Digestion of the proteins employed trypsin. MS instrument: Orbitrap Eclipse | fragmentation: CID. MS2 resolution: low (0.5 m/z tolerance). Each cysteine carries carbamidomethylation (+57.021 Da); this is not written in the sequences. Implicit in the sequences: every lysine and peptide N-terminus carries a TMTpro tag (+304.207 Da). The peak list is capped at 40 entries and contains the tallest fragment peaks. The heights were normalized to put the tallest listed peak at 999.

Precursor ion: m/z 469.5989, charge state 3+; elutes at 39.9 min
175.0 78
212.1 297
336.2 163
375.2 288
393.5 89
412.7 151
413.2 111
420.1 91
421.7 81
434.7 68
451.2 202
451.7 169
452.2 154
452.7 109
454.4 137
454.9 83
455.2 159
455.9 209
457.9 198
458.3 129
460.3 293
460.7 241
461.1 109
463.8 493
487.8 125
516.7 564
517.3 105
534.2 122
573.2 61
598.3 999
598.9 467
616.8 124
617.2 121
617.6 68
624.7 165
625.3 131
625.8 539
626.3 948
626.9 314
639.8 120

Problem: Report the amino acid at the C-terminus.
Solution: Arginine, symbol R.

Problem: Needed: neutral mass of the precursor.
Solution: (m/z − 1.00728) × 3 = 1405.775 Da.

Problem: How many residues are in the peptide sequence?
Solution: It contains 9 residues.

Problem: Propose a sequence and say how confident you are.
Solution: RFAHTDLSR (confidence 0.90)

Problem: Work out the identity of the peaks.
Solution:
mz,ion
175.0,y1
375.2,y3
516.7,b6++
616.8,b8++
463.8,parent-H2O+++

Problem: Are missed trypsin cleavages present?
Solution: The missed-cleavage count is 1, with no cut after R1.

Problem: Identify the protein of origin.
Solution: O-methyltransferase (KY5_6672c, A0A291QIR9), residues 82 to 90.

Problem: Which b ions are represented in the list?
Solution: b6 and b8.

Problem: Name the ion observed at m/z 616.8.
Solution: m/z 616.8 corresponds to b8++, i.e. the first 8 residues (RFAHTDLS), charge 2+.